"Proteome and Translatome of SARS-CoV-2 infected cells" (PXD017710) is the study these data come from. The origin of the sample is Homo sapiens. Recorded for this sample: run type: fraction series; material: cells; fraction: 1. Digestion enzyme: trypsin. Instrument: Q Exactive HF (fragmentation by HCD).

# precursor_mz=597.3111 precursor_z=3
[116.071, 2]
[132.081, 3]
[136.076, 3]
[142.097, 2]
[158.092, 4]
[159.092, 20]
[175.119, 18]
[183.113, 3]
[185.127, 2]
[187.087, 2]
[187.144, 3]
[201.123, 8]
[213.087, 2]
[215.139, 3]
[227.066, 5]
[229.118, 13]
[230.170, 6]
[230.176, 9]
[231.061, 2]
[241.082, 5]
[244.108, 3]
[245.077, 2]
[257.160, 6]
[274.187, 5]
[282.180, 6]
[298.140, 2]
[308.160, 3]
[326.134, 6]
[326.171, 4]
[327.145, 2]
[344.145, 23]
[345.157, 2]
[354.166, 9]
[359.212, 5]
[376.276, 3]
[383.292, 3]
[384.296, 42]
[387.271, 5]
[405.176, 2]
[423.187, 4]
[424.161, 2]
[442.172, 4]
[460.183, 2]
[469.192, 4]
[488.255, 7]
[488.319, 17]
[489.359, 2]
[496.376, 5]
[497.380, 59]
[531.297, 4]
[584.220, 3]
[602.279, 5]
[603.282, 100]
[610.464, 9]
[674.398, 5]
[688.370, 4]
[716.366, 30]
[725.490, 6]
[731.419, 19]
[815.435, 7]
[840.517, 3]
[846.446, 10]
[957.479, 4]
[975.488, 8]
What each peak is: y1 +R (175.119); y2 +V (274.187); y3 +I (387.271); y4 +T (488.319); y5 +W (674.398); y6 +G (731.419); y7 +D (846.446); y8 +E (975.488); b1 +[TMT6plex]-E (359.212); b2 +E (488.255); b3 +D (603.282); b4 +I (716.366); b5 +V (815.435); y1-NH3 (158.092); y2-NH3 (257.160); y8-H2O (957.479); a4 (688.370); internal TI-CO (187.144); internal DI-CO (201.123); internal TI (215.139); internal ED-H2O (227.066); internal DI (229.118); internal GW (244.108); internal ED (245.077); internal VED-H2O (326.134); internal GWT-H2O (327.145); internal VED (344.145); internal GWT (345.157); internal DGWT (460.183); imm W (159.092); intact tag (230.170)
Sequence: [TMT6plex]-EEDIVEDGWTIVR
ID confidence: high
Other candidates: none close
Intensity explained: 61% | Backbone bonds with an ion: 12 of 12 | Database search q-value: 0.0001 | Protein match: Pre-rRNA-processing protein TSR2 homolog (TSR2, Q969E8) | Measured neutral mass: 1788.911 Da | Residues the ladder does not order: none